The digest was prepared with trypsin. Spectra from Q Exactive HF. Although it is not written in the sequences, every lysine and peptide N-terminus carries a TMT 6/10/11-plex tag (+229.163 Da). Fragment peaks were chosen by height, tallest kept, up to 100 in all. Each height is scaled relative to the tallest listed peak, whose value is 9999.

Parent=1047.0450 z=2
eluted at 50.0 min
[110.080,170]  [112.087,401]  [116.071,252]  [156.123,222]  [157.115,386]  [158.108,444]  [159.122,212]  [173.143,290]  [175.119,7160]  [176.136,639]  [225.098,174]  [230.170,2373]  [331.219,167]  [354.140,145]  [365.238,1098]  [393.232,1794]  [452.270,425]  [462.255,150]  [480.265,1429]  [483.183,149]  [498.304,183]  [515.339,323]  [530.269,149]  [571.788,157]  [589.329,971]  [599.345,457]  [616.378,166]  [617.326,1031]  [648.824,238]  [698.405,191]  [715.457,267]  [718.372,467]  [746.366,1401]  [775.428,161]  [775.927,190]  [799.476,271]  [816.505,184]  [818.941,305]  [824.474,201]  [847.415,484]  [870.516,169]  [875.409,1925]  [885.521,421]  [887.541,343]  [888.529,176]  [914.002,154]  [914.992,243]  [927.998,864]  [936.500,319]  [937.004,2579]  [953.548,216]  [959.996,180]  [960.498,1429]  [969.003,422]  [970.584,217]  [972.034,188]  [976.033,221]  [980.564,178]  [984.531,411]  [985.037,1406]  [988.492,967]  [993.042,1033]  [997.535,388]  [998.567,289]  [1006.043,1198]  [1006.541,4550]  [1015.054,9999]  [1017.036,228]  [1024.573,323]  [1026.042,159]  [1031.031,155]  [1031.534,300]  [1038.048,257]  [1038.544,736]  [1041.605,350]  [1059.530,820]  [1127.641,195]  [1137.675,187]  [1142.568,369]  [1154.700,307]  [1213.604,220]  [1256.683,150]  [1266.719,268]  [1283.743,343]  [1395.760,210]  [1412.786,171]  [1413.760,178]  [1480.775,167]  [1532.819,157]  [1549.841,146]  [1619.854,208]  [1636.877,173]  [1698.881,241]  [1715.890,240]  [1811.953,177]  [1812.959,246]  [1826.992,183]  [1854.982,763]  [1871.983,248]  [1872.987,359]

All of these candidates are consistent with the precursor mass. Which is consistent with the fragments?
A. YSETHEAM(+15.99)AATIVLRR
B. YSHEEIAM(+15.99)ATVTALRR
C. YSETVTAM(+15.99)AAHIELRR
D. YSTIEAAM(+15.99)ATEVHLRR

B, that is, YSHEEIAM(+15.99)ATVTALRR. Counting the matched b and y ions gives 6 for A, 14 for B, 5 for C and 5 for D.

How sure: very high
Fragment annotation: immonium R-NH3 (112.09); y1 (175.12); cleaved tag (230.17); y2 (331.22); internal-SHE (354.14); a1 (365.24); b1 (393.23); a2 (452.27); b2-H2O (462.26); b2 (480.27); internal-SHEE (483.18); y4 (515.34); a3 (589.33); b3 (617.33); y6 (715.46); a4 (718.37); b4 (746.37); y7-NH3 (799.48); y7 (816.51); a5 (847.42); y8-NH3 (870.52); b5 (875.41); y8 (887.54); b15 2+ (960.00); a6 (960.50); y9-CH4SO (970.58); b6 (988.49); p-CH4SO 2+ (1015.05); a7 (1031.53); p-H2O 2+ (1038.05); p-NH3 2+ (1038.54); b7 (1059.53); b8-CH4SO (1142.57); y11-CH4SO (1154.70); b9-CH4SO (1213.60); y12-CH4SO (1283.74); y13-CH4SO (1412.79); y14-CH4SO (1549.84); y15-CH4SO (1636.88); b14-CH4SO (1698.88); b15-CH4SO (1854.98)